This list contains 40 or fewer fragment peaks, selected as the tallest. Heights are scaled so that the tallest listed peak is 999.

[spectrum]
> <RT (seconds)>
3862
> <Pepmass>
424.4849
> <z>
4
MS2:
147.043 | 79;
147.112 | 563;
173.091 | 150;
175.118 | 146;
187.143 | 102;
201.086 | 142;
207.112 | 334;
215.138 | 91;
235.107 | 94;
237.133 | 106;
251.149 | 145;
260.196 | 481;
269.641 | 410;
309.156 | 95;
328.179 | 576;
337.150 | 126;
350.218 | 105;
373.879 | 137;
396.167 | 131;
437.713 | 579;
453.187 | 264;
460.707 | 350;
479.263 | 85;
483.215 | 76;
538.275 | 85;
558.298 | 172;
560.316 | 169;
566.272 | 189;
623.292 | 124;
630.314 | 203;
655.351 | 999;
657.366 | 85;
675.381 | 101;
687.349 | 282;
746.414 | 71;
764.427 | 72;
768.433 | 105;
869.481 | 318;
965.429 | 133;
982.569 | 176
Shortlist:
1) YAEIVHLTLPD[Dehydrated]GTKR	0.65
2) YAEIVHLTLPDGT[Dehydrated]KR	0.25
Peak labels, assuming the first: {"175.12": "y1", "207.11": "a2", "235.11": "b2", "328.18": "y6(2+)", "350.22": "int. IVH", "373.88": "y10(3+)", "479.26": "int. EIVH", "558.30": "y5", "560.32": "y10(2+)", "655.35": "y6", "768.43": "y7", "869.48": "y8", "982.57": "y9"}

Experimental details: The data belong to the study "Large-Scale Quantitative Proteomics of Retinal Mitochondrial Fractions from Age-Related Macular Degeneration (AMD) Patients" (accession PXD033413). This sample is of Homo sapiens origin. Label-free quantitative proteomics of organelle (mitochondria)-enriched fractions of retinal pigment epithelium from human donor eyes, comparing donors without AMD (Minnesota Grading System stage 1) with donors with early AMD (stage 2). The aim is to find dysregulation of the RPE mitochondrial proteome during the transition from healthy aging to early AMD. Sample details: material: retinal pigment epithelium, organelle-enriched fraction; clinical group: early AMD (Minnesota Grading System stage 2). Protease for the digest: trypsin. The measurements were made on Orbitrap Fusion Lumos.